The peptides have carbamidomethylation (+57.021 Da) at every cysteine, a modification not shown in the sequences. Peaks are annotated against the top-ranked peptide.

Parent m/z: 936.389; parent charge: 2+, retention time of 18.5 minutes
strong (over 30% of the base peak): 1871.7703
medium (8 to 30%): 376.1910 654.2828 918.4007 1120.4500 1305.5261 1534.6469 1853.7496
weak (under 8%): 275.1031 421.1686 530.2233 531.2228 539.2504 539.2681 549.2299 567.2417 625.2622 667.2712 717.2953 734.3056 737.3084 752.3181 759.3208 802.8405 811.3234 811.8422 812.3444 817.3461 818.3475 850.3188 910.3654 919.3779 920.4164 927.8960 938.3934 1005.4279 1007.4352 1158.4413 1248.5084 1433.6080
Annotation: y3 = 376.1910 | y4 = 539.2504 | y5 = 654.2828 | y6 = 817.3461 | y7 = 918.4007 | y8 = 1005.4279 | y9 = 1120.4500 | y10 = 1248.5084 | y11 = 1305.5261 | y12 = 1433.6080 | y12^2 = 717.2953 | y13 = 1534.6469 | b5 = 567.2417 | b7 = 752.3181 | y13-NH3^2 = 759.3208 | y14-NH3^2 = 802.8405 | b4-H2O = 421.1686 | b5-H2O = 549.2299 | b7-H2O = 734.3056 | b8-NH3 = 850.3188 | p = 1871.7703
Best match: SYSTQGQN[+0.9840]STYDYSNR [0.99]
Modifications: deamidation on N8
Formula: C77H110N22O33
Matched intensity: 75%
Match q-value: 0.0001
Protein: Vitellogenin II (SAMN05444388_102518, A0A1M5JG88)
Species: Flavobacterium johnsoniae
Precursor neutral mass: 1870.763 Da
Order not shown by the fragments: S1-S3, S14-R16

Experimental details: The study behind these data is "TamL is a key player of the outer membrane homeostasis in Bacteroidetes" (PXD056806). Sample: Flavobacterium johnsoniae. enzyme=trypsin. The experiment used timsTOF Pro as its mass spectrometer.